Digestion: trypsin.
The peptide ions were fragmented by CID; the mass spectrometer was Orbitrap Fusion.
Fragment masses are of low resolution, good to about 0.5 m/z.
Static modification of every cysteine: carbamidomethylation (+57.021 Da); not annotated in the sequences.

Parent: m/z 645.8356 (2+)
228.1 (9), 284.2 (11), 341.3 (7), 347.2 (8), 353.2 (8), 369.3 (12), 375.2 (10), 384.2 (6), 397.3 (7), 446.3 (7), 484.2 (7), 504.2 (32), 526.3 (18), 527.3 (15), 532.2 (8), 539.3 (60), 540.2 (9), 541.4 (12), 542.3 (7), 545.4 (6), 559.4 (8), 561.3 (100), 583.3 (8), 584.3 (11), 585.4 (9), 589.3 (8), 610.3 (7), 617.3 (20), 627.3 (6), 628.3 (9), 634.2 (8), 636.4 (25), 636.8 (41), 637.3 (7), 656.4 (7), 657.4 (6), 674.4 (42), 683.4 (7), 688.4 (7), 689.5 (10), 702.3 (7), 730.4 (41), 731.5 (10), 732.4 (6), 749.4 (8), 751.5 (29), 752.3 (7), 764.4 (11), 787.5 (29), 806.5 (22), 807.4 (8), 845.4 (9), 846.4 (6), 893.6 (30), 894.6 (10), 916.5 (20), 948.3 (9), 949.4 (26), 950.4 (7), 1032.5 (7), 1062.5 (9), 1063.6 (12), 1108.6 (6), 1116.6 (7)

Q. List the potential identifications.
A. {"LGGFELLGEAER": "99%"}

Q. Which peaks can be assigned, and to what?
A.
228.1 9 b(3)
284.2 11 ?
341.3 7 ?
347.2 8 a(4)
353.2 8 ?
369.3 12 ?
375.2 10 y(3) or b(4)
384.2 6 ?
397.3 7 ?
446.3 7 ?
484.2 7 ?
504.2 32 y(4) or b(5)
526.3 18 ?
527.3 15 ?
532.2 8 ?
539.3 60 ?
540.2 9 ?
541.4 12 ?
542.3 7 ?
545.4 6 ?
559.4 8 ?
561.3 100 y(5)
583.3 8 ?
584.3 11 ?
585.4 9 ?
589.3 8 ?
610.3 7 ?
617.3 20 b(6)
627.3 6 ?
628.3 9 ?
634.2 8 ?
636.4 25 ?
636.8 41 p-H2O++
637.3 7 ?
656.4 7 y(6)-H2O
657.4 6 ?
674.4 42 y(6)
683.4 7 ?
688.4 7 ?
689.5 10 ?
702.3 7 ?
730.4 41 b(7)
731.5 10 b(7) isotope
732.4 6 ?
749.4 8 ?
751.5 29 ?
752.3 7 ?
764.4 11 ?
787.5 29 y(7) or b(8)
806.5 22 ?
807.4 8 ?
845.4 9 ?
846.4 6 ?
893.6 30 ?
894.6 10 ?
916.5 20 y(8) or b(9)
948.3 9 ?
949.4 26 ?
950.4 7 ?
1032.5 7 ?
1062.5 9 ?
1063.6 12 y(9)
1108.6 6 ?
1116.6 7 b(11)